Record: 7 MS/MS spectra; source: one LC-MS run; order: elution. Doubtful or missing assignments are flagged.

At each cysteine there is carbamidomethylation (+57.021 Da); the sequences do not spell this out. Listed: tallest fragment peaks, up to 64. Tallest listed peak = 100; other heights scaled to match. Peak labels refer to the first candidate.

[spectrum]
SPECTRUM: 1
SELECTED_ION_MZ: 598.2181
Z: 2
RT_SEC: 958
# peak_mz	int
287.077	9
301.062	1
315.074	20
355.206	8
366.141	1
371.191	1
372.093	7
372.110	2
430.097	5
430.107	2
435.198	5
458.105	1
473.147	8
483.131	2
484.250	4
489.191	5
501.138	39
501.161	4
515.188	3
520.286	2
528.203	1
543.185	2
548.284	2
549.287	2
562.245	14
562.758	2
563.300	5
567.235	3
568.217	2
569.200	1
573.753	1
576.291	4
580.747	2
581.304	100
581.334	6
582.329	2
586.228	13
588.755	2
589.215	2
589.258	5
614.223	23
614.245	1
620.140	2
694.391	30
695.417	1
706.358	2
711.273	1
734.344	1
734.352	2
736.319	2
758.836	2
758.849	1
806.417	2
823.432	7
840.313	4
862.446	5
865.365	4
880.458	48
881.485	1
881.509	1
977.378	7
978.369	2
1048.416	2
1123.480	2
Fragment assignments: y4 at 576.29 | y5 +C at 736.32 | y6 +E at 865.37 | b4 at 620.14 | precursor-H2O(2+) at 589.22
Possible sequences:
1. S(+79.97)YECLQCR, probability 0.70
2. SY(+79.97)ECLQCR, probability 0.20

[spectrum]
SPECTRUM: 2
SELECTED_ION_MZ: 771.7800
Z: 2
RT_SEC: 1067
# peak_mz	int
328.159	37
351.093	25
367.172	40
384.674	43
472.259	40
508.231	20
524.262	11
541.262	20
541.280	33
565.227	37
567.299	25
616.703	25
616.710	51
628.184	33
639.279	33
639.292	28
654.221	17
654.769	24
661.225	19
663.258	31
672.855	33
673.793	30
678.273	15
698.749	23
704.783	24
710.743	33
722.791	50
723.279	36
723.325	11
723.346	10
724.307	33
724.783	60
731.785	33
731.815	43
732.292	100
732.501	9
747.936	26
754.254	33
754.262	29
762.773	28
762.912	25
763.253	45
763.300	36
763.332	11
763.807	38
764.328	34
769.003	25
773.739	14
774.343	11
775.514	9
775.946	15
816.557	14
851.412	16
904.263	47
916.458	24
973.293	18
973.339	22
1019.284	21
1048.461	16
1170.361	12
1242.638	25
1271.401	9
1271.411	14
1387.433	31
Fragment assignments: y4 at 661.23 | y5 +Y(+79.97) at 904.26 | y6 +D at 1019.28 | y8(2+) +GR at 616.71 | b4 at 524.26 | b5 +D at 639.29 | precursor-H3PO4(2+) at 722.79 | precursor-H2O(2+) at 762.77 | precursor-NH3(2+) at 763.25
Possible sequences:
1. FYGRDY(+79.97)EY(+79.97)NR, probability 0.90
Formula: C63H85N17O25P2 | Explained intensity: 17% | Bonds covered: 4 of 9

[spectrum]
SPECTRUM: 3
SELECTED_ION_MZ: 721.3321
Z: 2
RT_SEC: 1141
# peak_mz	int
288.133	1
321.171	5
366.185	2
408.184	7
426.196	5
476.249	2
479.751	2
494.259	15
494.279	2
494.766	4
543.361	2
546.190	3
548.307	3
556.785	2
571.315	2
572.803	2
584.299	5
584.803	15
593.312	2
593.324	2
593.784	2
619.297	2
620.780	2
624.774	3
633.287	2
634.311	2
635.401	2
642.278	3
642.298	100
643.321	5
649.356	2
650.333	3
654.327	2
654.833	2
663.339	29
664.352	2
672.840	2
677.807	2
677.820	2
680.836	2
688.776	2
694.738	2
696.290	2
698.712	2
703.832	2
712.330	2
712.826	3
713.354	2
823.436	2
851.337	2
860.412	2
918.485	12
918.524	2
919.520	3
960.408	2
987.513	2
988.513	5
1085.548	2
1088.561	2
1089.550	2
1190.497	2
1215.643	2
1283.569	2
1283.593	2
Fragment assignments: y3 +SSK at 321.17 | y5 +NI at 548.31 | y6 +T at 649.36 | y9 +PTA at 918.49 | y12 +PTS(+79.97) at 1283.59 | y12(2+) at 642.30 | y13(2+) +A at 677.82 | y10-H3PO4 at 987.51 | y10-H3PO4(2+) at 494.26 | y11-H3PO4 at 1088.56 | y12-H3PO4(2+) at 593.31 | y12-H2O(2+) at 633.29 | b5-H3PO4 at 426.20 | b12-H2O at 1190.50 | precursor-H2O(2+) at 712.33 | precursor-NH3(2+) at 712.83
Possible sequences:
1. SAPTS(+79.97)PTATNISSK, probability 0.98
Formula: C56H97N16O26P | Explained intensity: 51% | Bonds covered: 6 of 13

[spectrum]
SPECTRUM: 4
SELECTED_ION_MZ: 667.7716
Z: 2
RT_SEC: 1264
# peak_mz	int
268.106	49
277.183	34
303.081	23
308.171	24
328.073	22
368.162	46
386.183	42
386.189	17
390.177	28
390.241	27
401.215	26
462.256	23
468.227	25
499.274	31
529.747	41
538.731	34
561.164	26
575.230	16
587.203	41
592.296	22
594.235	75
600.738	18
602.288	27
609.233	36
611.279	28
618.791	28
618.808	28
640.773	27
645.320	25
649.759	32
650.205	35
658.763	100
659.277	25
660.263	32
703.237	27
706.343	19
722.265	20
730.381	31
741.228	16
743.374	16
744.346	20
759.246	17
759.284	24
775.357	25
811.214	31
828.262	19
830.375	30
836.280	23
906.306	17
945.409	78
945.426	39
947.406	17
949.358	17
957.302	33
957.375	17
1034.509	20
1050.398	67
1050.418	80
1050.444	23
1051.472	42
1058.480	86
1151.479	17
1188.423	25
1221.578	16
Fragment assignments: y6 at 836.28 | y7 +L at 949.36 | y8 +T at 1050.40 | y9(2+) +H at 594.24 | b3 +FHT at 386.18 | b4 +L at 499.27 | b9 at 1188.42 | y5-H2O at 703.24 | precursor-H3PO4(2+) at 618.79 | precursor-H2O(2+) at 658.76
Possible sequences:
1. FHTLDSY(+79.97)EDK, probability 0.98
Formula: C56H80N13O23P | Explained intensity: 22% | Bonds covered: 5 of 9

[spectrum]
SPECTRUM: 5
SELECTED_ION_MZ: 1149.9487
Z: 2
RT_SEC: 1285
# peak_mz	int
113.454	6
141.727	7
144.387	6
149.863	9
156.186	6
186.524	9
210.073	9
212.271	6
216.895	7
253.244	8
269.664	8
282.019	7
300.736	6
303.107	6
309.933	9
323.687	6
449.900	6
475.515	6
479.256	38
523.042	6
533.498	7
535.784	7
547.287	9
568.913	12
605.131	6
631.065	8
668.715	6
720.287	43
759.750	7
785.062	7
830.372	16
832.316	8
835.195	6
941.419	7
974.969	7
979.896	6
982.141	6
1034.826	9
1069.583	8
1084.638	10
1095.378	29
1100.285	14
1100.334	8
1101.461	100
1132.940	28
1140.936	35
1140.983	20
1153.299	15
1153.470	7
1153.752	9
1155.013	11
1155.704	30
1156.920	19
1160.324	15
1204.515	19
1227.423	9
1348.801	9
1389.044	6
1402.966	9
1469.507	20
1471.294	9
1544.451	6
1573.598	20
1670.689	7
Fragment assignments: y8 at 830.37 | y12 at 1204.52 | b9 at 1095.38 | b13 at 1469.51 | y9-H2O at 941.42 | precursor-H2O(2+) at 1140.94
Possible sequences:
1. VSTHS(+79.97)QEMDSGTEYGMGSSTK, probability 0.30
2. VS(+79.97)THSQEMDSGTEYGMGSSTK, probability 0.15
3. VST(+79.97)HSQEMDSGTEYGMGSSTK, probability 0.15

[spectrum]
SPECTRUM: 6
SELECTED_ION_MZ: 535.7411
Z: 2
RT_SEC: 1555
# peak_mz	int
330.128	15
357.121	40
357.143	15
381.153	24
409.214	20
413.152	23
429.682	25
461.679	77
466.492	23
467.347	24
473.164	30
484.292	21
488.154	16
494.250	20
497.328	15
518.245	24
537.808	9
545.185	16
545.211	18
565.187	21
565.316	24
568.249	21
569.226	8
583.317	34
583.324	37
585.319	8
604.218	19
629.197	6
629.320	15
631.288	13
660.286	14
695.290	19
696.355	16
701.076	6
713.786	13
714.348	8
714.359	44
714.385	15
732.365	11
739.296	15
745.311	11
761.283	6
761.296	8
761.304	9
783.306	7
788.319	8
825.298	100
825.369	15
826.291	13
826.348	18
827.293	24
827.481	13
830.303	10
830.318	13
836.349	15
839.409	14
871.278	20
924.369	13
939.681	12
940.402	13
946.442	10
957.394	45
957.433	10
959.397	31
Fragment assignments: y5 at 583.32 | y6 +M at 714.36 | y7 +Y(+79.97) at 957.39 | b2 +LY(+79.97) at 357.12 | b3 +M at 488.15 | b4 +G at 545.19 | b7 +LEH at 924.37 | y5-H2O at 565.32 | y6-H2O at 696.36
Possible sequences:
1. LY(+79.97)MGLEHK, probability 0.99
Formula: C45H72N11O15PS | Explained intensity: 20% | Bonds covered: 5 of 7

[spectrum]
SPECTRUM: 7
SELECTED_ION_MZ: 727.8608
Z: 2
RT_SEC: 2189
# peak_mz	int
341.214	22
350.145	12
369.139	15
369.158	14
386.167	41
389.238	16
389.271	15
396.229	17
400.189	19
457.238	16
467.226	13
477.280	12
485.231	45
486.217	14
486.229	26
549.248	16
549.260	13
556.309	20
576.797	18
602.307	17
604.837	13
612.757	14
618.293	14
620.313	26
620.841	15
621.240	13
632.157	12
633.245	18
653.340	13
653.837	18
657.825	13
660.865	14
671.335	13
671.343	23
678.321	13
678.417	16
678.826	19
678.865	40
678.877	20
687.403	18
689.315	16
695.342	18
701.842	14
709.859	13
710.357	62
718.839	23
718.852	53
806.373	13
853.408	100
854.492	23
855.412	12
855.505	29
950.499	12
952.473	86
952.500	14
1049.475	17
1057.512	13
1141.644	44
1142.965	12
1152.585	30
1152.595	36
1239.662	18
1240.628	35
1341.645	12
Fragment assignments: y3 +LEK at 389.24 | y7 at 853.41 | y8 +V at 952.47 | y10 +TV at 1152.60 | y10(2+) at 576.80 | y11(2+) +S at 620.31 | b6 at 602.31 | y8-H3PO4 at 854.49 | y9-H3PO4(2+) at 477.28 | y11-H3PO4 at 1141.64 | b4-H2O at 386.17 | b5-H2O at 485.23 | b5-NH3 at 486.22 | b7-H3PO4 at 671.34 | b9-H3PO4 at 855.41 | precursor-H3PO4(2+) at 678.88 | precursor-H2O(2+) at 718.85
Possible sequences:
1. NTSTVVS(+79.97)PSLLEK, probability 0.65
2. NTSTVVSPS(+79.97)LLEK, probability 0.35

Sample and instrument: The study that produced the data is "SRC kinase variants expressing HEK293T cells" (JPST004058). The sample is from Homo sapiens. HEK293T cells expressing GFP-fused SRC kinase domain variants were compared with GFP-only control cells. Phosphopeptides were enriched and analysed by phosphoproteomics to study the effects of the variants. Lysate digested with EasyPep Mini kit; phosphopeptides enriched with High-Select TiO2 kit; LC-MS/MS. The proteins were cleaved with trypsin.